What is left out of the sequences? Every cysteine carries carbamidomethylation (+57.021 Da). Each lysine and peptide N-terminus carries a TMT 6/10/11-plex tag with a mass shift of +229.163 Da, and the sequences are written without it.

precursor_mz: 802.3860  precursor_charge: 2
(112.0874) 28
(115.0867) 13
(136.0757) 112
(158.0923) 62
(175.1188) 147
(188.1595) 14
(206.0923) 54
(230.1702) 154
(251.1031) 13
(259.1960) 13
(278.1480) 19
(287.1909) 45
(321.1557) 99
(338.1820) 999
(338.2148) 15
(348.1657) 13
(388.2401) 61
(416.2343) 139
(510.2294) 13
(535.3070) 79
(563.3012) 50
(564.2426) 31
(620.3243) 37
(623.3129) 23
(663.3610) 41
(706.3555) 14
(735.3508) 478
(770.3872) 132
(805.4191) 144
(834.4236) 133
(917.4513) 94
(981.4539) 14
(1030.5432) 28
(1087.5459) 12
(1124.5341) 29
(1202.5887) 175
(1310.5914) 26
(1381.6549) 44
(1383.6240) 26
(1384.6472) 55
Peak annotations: y1 at 175.1188, y2 at 338.1820, y4 at 510.2294, y5 at 623.3129, b1 at 287.1909, b2 at 416.2343, b3 at 563.3012, b4 at 620.3243, b5 at 735.3508, b6 at 834.4236, b7 at 981.4539, y1-NH3 at 158.0923, y2-NH3 at 321.1557, y6-CH4SO at 706.3555, y7-CH4SO at 805.4191, y10-CH4SO at 1124.5341, b7-CH4SO at 917.4513, b8-CH4SO at 1030.5432, b10-CH4SO at 1202.5887, a1 at 259.1960, a2 at 388.2401, a3 at 535.3070, p-CH4SO^2+ at 770.3872, imm R-NH3 at 112.0874, imm Y at 136.0757, whole tag at 230.1702
Best match: GEFGDVM[Oxidation]LGDYR - near certain
Mods: oxidation on M7
Chemical formula: C67[13C]4H107N16[15N]O23S
Error: +1.5 ppm
From protein: Tyrosine-protein kinase CSK (CSK, P41240)
Organism: Homo sapiens
Measured neutral mass: 1602.757 Da

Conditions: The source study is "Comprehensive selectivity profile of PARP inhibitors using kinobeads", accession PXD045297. Organism(s): Homo sapiens. Sample conditions: material: lysate mix of HEK293, K-562, HepG2 cells and placenta; method: kinobeads pull-down, TMT labelled. Enzymatic digestion was performed using trypsin.